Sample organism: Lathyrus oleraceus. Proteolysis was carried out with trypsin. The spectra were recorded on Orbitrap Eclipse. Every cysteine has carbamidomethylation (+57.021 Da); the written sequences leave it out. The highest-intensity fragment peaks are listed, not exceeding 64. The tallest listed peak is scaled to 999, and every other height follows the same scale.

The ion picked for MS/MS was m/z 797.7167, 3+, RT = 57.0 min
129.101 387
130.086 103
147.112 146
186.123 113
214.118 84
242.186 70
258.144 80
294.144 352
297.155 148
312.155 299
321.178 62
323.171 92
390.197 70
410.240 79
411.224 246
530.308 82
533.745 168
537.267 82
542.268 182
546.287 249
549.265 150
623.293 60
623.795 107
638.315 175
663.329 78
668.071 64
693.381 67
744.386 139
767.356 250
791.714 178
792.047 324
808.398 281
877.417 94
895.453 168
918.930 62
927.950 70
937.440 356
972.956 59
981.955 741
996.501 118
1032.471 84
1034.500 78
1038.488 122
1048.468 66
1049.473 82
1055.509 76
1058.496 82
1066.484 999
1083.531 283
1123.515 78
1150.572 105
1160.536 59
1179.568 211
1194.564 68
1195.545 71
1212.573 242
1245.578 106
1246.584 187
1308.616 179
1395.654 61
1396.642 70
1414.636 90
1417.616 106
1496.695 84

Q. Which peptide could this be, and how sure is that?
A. RPIYYDEEIESTKETFNEK - confident, 99%

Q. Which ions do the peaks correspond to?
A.
* 129.101 = y1-H2O
* 130.086 = y1-NH3
* 147.112 = y1
* 258.144 = y2-H2O
* 390.197 = y3
* 530.308 = b4
* 533.745 = b8²⁺
* 537.267 = y4
* 542.268 = y9²⁺
* 638.315 = y5
* 663.329 = y11²⁺
* 767.356 = y6
* 791.714 = precursor-H2O³⁺
* 792.047 = precursor-NH3³⁺
* 808.398 = b6
* 877.417 = b14²⁺
* 895.453 = y7
* 918.930 = b15-H2O²⁺
* 937.440 = b7
* 996.501 = y8
* 1038.488 = a8
* 1048.468 = b8-H2O
* 1049.473 = b8-H2O iso1
* 1058.496 = b17²⁺
* 1066.484 = b8
* 1083.531 = y9
* 1179.568 = b9
* 1194.564 = y10-H2O
* 1195.545 = y10-NH3
* 1212.573 = y10
* 1308.616 = b10
* 1395.654 = b11
* 1496.695 = b12

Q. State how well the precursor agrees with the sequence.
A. Referenced to the computed m/z of 797.7165, the error is +0.2 ppm.

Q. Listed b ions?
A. b4, b6, b7, b8, b9, b10, b11, b12, b14 and b17.